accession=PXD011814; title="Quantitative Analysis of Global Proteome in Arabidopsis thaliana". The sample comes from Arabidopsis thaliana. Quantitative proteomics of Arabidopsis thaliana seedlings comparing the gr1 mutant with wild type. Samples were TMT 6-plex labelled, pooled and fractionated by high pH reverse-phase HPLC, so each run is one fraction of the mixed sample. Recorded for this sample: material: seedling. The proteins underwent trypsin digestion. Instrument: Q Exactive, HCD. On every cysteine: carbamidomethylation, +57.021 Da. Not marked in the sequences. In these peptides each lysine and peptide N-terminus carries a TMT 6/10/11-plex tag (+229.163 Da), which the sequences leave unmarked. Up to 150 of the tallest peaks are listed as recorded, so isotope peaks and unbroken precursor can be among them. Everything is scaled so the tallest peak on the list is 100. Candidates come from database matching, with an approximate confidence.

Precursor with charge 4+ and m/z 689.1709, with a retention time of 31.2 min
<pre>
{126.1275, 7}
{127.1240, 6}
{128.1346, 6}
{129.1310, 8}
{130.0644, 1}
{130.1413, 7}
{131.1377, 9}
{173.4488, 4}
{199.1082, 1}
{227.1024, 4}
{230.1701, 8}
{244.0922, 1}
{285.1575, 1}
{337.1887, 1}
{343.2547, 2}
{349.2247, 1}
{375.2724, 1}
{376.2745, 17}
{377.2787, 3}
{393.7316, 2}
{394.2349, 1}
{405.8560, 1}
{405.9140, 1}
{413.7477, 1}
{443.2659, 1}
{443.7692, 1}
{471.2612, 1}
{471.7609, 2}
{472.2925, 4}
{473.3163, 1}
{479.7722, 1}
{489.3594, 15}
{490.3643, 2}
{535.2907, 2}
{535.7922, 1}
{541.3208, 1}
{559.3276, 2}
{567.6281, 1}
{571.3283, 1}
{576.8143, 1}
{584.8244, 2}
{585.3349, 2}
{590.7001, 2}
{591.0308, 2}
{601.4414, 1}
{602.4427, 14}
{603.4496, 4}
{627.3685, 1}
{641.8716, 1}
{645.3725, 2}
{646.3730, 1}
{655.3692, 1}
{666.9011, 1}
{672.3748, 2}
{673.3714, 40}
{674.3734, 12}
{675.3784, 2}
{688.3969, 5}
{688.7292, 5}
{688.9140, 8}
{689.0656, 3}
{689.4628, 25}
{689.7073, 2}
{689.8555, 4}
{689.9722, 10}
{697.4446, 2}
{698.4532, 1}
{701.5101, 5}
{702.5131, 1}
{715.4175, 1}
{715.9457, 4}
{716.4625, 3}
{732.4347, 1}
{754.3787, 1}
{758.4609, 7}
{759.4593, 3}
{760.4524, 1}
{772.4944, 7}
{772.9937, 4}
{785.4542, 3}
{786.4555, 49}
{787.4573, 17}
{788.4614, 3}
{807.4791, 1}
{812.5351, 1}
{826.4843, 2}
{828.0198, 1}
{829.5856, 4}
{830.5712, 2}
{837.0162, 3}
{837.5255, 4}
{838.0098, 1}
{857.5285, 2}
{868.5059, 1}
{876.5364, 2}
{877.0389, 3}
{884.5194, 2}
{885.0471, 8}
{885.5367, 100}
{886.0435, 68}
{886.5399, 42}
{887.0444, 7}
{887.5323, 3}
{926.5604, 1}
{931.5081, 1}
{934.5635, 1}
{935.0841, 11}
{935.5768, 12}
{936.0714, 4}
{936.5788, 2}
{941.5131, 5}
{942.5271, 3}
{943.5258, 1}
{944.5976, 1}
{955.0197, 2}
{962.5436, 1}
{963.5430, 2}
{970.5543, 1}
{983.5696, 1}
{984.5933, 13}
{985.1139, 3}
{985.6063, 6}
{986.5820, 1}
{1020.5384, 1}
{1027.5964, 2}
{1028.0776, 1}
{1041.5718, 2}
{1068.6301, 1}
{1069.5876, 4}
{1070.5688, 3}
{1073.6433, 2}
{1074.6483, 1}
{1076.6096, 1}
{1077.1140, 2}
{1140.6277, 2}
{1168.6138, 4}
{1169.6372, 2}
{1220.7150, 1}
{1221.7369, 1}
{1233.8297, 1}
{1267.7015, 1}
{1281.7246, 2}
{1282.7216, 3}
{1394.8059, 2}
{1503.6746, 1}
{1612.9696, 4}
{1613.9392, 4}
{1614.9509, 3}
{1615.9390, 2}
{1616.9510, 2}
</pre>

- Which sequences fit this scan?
    LESNIVVPEIKEDQVLIK 0.99

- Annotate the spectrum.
  126.1275 is reporter ion, 127.1240 is reporter ion, 128.1346 is reporter ion, 129.1310 is reporter ion, 130.1413 is reporter ion, 131.1377 is reporter ion, 199.1082 is internal-PE-CO, 227.1024 is internal-PE, 230.1701 is intact tag, 244.0922 is internal-DQ, 343.2547 is b1+, 376.2745 is y1+, 377.2787 is y1+ M+1, 472.2925 is b2+, 489.3594 is y2+, 490.3643 is y2+ M+1, 541.3208 is b3-H2O+, 559.3276 is b3+, 590.7001 is y11+++, 591.0308 is y11+++ M+1, 602.4427 is y3+, 603.4496 is y3+ M+1, 645.3725 is a4+, 646.3730 is a4+ M+1, 655.3692 is b4-H2O+, 673.3714 is b4+, 674.3734 is b4+ M+1, 675.3784 is b4+ M+2, 697.4446 is internal-PEIK, 698.4532 is internal-PEIK M+1, 701.5101 is y4+, 702.5131 is y4+ M+1, 715.4175 is internal-IKED, 715.9457 is y8++, 758.4609 is a5+, 759.4593 is a5+ M+1, 772.4944 is y9++, 772.9937 is y9++ M+1, 786.4555 is b5+, 787.4573 is b5+ M+1, 788.4614 is b5+ M+2, 812.5351 is y5-NH3+, 826.4843 is internal-PEIKE, 828.0198 is y10-H2O++, 837.0162 is y10++, 837.5255 is y10++ M+1, 857.5285 is a6+, 868.5059 is b6-NH3+, 876.5364 is y11-H2O++, 877.0389 is y11-NH3++, 885.5367 is b6+, 886.5399 is b6+ M+1, 926.5604 is y12-NH3++, 935.0841 is y12++, 941.5131 is internal-PEIKED, 944.5976 is y6+, 984.5933 is b7+, 1073.6433 is y7+, 1074.6483 is y7+ M+1, 1076.6096 is b15++, 1077.1140 is b15++ M+1

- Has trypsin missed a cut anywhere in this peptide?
  Yes, 1; the enzyme did not cut after K11.

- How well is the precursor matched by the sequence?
  Computed m/z 689.1712, giving -0.5 ppm error.